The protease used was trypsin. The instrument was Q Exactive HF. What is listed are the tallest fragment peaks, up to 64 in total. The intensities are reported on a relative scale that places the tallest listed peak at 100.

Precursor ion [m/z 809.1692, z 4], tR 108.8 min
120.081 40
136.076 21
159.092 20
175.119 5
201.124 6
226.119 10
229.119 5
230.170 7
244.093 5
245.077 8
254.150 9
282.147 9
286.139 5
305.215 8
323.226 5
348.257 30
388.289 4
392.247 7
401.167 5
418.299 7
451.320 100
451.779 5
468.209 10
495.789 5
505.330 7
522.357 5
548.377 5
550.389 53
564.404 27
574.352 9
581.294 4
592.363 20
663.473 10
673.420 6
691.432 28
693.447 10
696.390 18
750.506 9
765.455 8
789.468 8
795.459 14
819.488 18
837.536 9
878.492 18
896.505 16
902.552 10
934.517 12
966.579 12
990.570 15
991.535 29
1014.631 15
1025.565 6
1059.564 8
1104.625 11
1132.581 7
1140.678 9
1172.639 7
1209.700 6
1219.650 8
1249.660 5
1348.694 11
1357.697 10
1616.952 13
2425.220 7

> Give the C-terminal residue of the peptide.
K, lysine.

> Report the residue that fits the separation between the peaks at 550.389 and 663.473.
Between the peaks lies a gap of 113.084, matching leucine or isoleucine (L/I), for which the residue mass is 113.084.

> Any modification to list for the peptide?
Yes; a TMTpro tag on the N-terminus and a TMTpro tag on K24.

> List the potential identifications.
[TMTpro]-SLSVQDGLDEMLDWMGSVESSLVK[TMTpro] [0.99]

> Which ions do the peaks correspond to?
451.320,y1
550.389,y2
991.535,b7
691.432,b4
159.092,imm W
592.363,b3
819.488,b5
934.517,b6
966.579,y6
1104.625,b8
1348.694,b10
663.473,y3
750.506,y4
837.536,y5
574.352,b3-H2O
1219.650,b9
305.215,whole tag
245.077,int. DE
505.330,b2
392.247,b1
1209.700,y9
673.420,b4-H2O
201.124,int. LS
244.093,int. QD
229.119,int. LD
286.139,int. DGL
401.167,int. DGLD

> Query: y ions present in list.
y1, y2, y3, y4, y5, y6 and y9.

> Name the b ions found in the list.
b1, b2, b3, b4, b5, b6, b7, b8, b9 and b10.